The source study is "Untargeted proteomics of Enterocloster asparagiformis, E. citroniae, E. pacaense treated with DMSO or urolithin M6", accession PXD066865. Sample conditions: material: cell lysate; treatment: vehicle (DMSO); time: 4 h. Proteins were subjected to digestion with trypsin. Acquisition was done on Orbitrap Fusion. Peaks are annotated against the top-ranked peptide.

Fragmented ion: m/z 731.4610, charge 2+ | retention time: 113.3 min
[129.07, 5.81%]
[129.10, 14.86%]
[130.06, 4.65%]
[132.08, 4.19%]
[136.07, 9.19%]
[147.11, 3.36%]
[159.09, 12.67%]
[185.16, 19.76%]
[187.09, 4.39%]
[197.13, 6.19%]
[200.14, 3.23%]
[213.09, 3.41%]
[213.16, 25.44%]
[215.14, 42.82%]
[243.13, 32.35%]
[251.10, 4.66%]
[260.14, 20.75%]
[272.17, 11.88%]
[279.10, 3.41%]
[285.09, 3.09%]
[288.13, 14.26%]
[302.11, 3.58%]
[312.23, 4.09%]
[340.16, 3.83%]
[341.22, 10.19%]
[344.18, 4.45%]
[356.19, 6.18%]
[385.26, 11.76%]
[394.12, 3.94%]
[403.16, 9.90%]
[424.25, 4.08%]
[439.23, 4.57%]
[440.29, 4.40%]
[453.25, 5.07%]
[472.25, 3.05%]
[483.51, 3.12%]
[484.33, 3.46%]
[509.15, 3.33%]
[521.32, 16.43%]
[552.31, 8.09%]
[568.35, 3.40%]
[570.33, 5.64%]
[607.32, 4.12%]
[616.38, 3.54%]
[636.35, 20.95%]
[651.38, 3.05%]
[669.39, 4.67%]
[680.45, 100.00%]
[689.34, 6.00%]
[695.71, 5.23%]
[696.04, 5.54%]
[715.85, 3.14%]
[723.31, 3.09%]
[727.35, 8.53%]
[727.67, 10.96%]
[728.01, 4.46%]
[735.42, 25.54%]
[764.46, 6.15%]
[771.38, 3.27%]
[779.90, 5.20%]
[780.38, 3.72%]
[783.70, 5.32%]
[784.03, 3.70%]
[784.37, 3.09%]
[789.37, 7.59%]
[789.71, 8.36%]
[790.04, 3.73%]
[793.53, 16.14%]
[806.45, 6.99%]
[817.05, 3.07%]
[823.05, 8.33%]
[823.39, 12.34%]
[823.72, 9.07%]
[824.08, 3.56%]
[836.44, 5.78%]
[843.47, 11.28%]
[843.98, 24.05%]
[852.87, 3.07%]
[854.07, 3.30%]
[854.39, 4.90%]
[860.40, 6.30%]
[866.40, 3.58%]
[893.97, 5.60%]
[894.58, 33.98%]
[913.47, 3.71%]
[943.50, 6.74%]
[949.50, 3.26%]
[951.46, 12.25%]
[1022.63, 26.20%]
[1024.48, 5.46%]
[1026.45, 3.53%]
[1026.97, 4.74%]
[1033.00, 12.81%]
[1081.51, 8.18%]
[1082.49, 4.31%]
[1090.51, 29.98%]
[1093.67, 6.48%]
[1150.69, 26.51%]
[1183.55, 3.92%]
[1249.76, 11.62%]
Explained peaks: y(2) at 272.17, y(3) at 385.26, y(4) at 484.33, y(6) at 680.45, y(7) at 793.53, y(8) at 894.58, y(9) at 1022.63, y(10) at 1093.67, y(11) at 1150.69, y(12) at 1249.76, b(2) at 213.16, b(3) at 312.23, b(5) at 440.29, b(6) at 568.35, b(7) at 669.39, y(12)-H2O++ at 616.38, b(7)-H2O at 651.38, b(8)-H2O at 764.46, a(2) at 185.16, int(VGAQ) at 356.19
Ranked matches:
1) LVVGAQTIPVVIPR (confident)
Modified residues: none